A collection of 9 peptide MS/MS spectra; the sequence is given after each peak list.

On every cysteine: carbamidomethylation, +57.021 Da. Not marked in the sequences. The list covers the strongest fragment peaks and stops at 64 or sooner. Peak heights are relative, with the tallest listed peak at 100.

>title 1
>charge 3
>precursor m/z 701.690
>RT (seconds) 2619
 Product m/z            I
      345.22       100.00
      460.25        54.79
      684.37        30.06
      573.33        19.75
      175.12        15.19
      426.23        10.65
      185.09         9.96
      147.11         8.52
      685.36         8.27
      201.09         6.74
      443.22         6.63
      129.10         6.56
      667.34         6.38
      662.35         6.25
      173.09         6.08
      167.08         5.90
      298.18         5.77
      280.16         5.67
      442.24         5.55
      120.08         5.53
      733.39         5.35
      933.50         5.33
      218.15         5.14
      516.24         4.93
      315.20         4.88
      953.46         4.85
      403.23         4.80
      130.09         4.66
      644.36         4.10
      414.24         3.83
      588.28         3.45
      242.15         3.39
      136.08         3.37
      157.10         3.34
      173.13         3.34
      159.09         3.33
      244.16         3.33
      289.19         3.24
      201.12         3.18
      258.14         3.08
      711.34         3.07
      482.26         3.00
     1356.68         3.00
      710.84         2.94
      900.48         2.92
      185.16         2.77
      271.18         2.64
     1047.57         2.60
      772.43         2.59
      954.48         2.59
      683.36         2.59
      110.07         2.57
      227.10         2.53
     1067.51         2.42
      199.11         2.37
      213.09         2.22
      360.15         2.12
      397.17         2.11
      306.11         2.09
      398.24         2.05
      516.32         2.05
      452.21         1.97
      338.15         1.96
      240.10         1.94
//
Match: SGIPSLQPEFM[Oxidation]QQQLNAAK
ID confidence: 0.90
Other candidates: none
Fragment matches: 147.11 y1+, 218.15 y2+, 289.19 y3+, 403.23 y4+, 516.32 y5+, 644.36 y6+, 772.43 y7+, 900.48 y8+, 710.84 y12++, 258.14 b3+, 442.24 b5+, 683.36 b7+, 129.10 y1-H2O+, 130.09 y1-NH3+, 201.12 y2-NH3+, 271.18 y3-H2O+, 120.08 immonium F

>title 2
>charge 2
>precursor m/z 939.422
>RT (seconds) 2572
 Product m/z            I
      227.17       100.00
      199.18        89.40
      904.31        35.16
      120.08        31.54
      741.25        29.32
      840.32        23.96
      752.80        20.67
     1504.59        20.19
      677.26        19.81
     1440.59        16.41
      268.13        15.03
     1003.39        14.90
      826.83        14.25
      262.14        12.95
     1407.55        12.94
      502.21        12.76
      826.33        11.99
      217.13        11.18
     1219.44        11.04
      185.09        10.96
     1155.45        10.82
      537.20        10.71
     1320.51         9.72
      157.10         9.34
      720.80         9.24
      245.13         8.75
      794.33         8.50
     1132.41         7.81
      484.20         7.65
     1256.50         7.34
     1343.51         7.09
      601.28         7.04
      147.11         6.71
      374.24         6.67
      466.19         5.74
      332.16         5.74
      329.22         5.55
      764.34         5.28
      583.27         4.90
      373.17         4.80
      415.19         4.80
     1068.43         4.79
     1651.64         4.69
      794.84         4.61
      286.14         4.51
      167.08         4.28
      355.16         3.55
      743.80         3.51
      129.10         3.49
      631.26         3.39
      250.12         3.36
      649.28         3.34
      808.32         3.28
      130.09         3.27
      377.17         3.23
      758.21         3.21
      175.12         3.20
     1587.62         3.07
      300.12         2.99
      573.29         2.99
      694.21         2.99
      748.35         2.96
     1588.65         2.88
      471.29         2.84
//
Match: IIFPSTSEVYGM[Oxidation]CDDK
ID confidence: 0.99
Other candidates: none
Fragment matches: 147.11 y1+, 262.14 y2+, 377.17 y3+, 537.20 y4+, 741.25 y6+, 904.31 y7+, 1003.39 y8+, 1132.41 y9+, 1219.44 y10+, 1320.51 y11+, 1407.55 y12+, 1504.59 y13+, 752.80 y13++, 1651.64 y14+, 826.33 y14++, 227.17 b2+, 374.24 b3+, 471.29 b4+, 129.10 y1-H2O+, 130.09 y1-NH3+, 677.26 y6-CH4SO+, 840.32 y7-CH4SO+, 1068.43 y9-CH4SO+, 1155.45 y10-CH4SO+, 1256.50 y11-CH4SO+, 1440.59 y13-CH4SO+, 720.80 y13-CH4SO++, 743.80 y13-H2O++, 794.33 y14-CH4SO++, 199.18 a2+, 157.10 internal PS-CO, 167.08 internal PS-H2O, 185.09 internal PS, 217.13 internal FP-CO, 245.13 internal FP, 268.13 internal PST-H2O, 286.14 internal PST, 332.16 internal FPS, 373.17 internal PSTS, 502.21 internal PSTSE, 601.28 internal PSTSEV, 120.08 immonium F, 826.83 y14++ iso1

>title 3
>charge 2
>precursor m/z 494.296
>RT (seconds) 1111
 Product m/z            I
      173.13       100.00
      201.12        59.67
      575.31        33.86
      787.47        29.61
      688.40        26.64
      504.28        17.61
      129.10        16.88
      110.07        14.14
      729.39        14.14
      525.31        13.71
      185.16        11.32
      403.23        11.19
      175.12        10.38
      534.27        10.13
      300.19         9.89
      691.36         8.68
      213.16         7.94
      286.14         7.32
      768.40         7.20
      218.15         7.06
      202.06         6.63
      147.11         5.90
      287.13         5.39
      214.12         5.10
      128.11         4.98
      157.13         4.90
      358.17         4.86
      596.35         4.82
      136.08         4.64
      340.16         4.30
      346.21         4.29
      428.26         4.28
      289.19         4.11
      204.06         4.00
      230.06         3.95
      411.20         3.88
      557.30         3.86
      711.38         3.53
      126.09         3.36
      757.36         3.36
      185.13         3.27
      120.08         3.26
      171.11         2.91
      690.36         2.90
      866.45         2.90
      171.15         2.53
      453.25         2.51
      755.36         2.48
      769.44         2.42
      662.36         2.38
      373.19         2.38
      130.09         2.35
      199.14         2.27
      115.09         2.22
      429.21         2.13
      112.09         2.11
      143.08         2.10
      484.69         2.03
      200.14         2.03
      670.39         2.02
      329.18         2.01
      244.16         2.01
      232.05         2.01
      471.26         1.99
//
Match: TVVLATGGAAK
ID confidence: 0.99
Other candidates: none
Fragment matches: 147.11 y1+, 218.15 y2+, 289.19 y3+, 346.21 y4+, 403.23 y5+, 504.28 y6+, 575.31 y7+, 688.40 y8+, 787.47 y9+, 201.12 b2+, 300.19 b3+, 129.10 y1-H2O+, 130.09 y1-NH3+, 200.14 y2-H2O+, 329.18 y4-NH3+, 557.30 y7-H2O+, 670.39 y8-H2O+, 173.13 a2+, 115.09 internal AA-CO, 143.08 internal AA, 157.13 internal LA-CO, 171.15 internal VV-CO, 185.13 internal LA, 185.16 internal VL-CO, 199.14 internal VV, 213.16 internal VL, 287.13 internal ATGG

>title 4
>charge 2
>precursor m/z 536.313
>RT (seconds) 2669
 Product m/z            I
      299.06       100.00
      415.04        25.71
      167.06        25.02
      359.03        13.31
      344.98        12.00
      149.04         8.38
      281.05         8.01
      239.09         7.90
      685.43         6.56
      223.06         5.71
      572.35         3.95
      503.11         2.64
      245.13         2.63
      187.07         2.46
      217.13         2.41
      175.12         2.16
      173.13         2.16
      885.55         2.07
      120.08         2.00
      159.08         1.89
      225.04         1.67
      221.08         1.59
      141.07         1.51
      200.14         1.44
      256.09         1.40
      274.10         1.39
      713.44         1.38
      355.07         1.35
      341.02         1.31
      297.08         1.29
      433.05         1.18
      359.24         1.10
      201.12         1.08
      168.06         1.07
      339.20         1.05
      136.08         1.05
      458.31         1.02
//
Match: GESILNVALR
ID confidence: 0.90
Other candidates: none
Fragment matches: 175.12 y1+, 359.24 y3+, 458.31 y4+, 572.35 y5+, 685.43 y6+, 885.55 y8+, 187.07 b2+, 274.10 b3+, 256.09 b3-H2O+, 159.08 a2+

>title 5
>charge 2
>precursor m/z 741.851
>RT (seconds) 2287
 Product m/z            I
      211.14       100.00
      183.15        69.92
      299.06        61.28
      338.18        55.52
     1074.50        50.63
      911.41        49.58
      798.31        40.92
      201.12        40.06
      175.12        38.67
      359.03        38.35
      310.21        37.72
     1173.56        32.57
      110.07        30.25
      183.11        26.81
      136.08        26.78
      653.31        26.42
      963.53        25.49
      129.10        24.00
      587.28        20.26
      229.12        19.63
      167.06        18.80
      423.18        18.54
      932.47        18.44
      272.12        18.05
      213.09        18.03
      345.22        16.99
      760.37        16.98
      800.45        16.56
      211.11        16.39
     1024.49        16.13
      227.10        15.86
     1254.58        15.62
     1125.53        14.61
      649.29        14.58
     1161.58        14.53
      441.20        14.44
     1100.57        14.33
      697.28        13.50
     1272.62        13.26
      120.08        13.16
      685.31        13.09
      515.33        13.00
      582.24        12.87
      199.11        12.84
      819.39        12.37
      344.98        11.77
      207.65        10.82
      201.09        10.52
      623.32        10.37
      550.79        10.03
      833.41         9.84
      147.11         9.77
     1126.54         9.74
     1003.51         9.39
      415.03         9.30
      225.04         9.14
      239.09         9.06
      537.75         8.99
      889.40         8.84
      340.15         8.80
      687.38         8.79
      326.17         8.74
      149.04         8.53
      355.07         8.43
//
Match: EVETLLTDEDYR
ID confidence: 0.99
Other candidates: none
Fragment matches: 175.12 y1+, 338.18 y2+, 582.24 y4+, 697.28 y5+, 798.31 y6+, 911.41 y7+, 1024.49 y8+, 1125.53 y9+, 1254.58 y10+, 229.12 b2+, 211.11 b2-H2O+, 340.15 b3-H2O+, 441.20 b4-H2O+, 201.12 a2+, 136.08 immonium Y

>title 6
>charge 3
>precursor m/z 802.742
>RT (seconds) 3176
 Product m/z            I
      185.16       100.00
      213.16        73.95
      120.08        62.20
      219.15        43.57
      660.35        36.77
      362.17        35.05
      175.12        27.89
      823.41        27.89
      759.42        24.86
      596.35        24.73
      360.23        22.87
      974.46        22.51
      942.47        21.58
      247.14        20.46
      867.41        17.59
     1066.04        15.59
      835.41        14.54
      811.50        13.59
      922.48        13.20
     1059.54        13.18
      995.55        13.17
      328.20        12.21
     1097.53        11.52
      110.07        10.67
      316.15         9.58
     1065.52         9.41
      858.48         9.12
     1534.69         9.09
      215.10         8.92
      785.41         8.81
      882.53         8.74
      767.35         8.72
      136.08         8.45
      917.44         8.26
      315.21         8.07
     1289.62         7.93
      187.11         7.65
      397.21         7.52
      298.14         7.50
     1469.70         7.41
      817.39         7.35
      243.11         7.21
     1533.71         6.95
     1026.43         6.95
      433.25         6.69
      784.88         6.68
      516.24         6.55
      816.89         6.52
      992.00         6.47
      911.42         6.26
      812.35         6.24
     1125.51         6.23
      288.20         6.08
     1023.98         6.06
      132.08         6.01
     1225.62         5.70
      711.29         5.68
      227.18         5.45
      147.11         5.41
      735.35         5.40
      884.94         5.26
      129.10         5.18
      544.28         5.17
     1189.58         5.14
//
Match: LVFVDVTVDETEHVYPM[Oxidation]QIR
ID confidence: 0.99
Other candidates: none
Fragment matches: 175.12 y1+, 288.20 y2+, 660.35 y5+, 823.41 y6+, 922.48 y7+, 1059.54 y8+, 1289.62 y10+, 1533.71 y12+, 767.35 y12++, 816.89 y13++, 867.41 y14++, 974.46 y16++, 1023.98 y17++, 1097.53 y18++, 213.16 b2+, 360.23 b3+, 596.35 y5-CH4SO+, 759.42 y6-CH4SO+, 995.55 y8-CH4SO+, 1469.70 y12-CH4SO+, 835.41 y14-CH4SO++, 942.47 y16-CH4SO++, 992.00 y17-CH4SO++, 1065.52 y18-CH4SO++, 185.16 a2+, 187.11 internal VD-CO, 215.10 internal VD, 219.15 internal VF-CO, 247.14 internal VF, 298.14 internal DVT-H2O, 316.15 internal DVT, 362.17 internal FVD, 110.07 immonium H, 120.08 immonium F, 136.08 immonium Y, 817.39 y13++ iso1

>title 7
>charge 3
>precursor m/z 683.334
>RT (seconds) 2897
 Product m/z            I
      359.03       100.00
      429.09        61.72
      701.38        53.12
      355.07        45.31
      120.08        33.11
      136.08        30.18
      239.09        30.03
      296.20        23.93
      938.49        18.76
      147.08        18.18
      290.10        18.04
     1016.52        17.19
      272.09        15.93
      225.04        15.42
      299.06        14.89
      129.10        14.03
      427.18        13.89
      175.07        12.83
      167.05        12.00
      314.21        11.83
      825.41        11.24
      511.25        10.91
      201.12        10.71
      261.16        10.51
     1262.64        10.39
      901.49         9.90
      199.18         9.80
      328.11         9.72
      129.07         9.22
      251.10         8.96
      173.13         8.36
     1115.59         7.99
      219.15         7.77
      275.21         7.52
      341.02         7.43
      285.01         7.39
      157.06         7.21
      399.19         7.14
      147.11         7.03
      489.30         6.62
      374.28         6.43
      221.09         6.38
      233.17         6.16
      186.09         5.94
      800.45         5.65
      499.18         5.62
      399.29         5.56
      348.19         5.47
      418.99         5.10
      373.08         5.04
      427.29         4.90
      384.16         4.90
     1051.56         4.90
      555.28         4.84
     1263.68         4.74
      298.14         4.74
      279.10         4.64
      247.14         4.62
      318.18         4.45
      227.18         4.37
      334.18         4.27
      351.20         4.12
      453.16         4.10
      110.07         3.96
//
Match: SSDYYGLFVDTVPDDVKK
ID confidence: 0.99
Other candidates: none
Fragment matches: 147.11 y1+, 275.21 y2+, 374.28 y3+, 489.30 y4+, 701.38 y6+, 351.20 y6++, 800.45 y7+, 901.49 y8+, 1016.52 y9+, 1115.59 y10+, 1262.64 y11+, 175.07 b2+, 290.10 b3+, 453.16 b4+, 129.10 y1-H2O+, 157.06 b2-H2O+, 272.09 b3-H2O+, 147.08 a2+, 318.18 internal GLF, 328.11 internal PDD, 334.18 internal YGL, 384.16 internal YYG, 427.18 internal VPDD, 499.18 internal DYYG, 555.28 internal PDDVK, 120.08 immonium F, 136.08 immonium Y

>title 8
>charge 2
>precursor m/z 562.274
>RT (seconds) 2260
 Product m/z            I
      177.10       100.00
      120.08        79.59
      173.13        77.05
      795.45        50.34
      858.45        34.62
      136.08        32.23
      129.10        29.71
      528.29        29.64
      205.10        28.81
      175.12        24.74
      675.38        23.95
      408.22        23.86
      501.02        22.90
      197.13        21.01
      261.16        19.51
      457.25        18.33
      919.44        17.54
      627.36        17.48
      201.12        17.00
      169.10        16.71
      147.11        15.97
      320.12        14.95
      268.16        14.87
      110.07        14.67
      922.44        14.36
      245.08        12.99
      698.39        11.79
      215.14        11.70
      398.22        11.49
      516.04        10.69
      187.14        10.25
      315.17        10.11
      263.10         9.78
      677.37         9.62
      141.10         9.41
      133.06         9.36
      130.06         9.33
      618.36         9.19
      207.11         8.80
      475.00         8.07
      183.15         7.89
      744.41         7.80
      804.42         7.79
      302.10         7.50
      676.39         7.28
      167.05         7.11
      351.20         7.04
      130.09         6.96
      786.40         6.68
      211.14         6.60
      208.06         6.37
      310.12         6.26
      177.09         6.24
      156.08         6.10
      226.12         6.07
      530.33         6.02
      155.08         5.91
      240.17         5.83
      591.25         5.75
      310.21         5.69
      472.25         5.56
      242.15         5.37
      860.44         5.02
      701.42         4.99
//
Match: GFDEGPLFNK
ID confidence: 0.99
Other candidates: none
Fragment matches: 147.11 y1+, 261.16 y2+, 408.22 y3+, 618.36 y5+, 675.38 y6+, 804.42 y7+, 919.44 y8+, 205.10 b2+, 320.12 b3+, 129.10 y1-H2O+, 130.09 y1-NH3+, 177.10 a2+, 268.16 internal GPL, 302.10 internal DEG, 472.25 internal PLFN, 120.08 immonium F

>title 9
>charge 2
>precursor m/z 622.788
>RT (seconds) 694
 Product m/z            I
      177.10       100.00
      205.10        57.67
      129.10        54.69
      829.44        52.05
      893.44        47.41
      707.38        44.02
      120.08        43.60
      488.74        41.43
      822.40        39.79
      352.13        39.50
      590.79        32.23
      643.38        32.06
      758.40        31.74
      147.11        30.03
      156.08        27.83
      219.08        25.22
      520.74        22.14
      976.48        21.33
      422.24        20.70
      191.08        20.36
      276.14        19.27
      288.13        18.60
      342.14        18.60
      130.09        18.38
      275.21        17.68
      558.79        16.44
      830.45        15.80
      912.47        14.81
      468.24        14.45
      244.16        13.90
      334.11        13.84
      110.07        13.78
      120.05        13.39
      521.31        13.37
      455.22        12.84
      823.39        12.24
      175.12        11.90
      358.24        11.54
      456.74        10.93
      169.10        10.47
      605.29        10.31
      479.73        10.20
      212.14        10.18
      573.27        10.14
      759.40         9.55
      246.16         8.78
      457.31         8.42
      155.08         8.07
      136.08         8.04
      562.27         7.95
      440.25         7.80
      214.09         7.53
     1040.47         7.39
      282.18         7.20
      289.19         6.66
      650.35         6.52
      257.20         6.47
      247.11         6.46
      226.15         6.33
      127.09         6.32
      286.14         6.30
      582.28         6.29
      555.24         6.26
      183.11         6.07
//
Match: GFM[Oxidation]ADGEVM[Oxidation]KK
ID confidence: 0.99
Other candidates: none
Fragment matches: 147.11 y1+, 275.21 y2+, 422.24 y3+, 521.31 y4+, 650.35 y5+, 707.38 y6+, 822.40 y7+, 893.44 y8+, 1040.47 y9+, 520.74 y9++, 205.10 b2+, 352.13 b3+, 129.10 y1-H2O+, 130.09 y1-NH3+, 257.20 y2-H2O+, 358.24 y3-CH4SO+, 457.31 y4-CH4SO+, 643.38 y6-CH4SO+, 758.40 y7-CH4SO+, 829.44 y8-CH4SO+, 976.48 y9-CH4SO+, 488.74 y9-CH4SO++, 288.13 b3-CH4SO+, 177.10 a2+, 590.79 precursor-CH4SO++, 191.08 internal M[Oxidation]A-CO, 219.08 internal M[Oxidation]A, 247.11 internal VM[Oxidation], 276.14 internal M[Oxidation]K, 286.14 internal GEV, 334.11 internal M[Oxidation]AD, 120.08 immonium F

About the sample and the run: Digestion was done with trypsin. The instrument in this experiment was Q Exactive; ions were fragmented by HCD.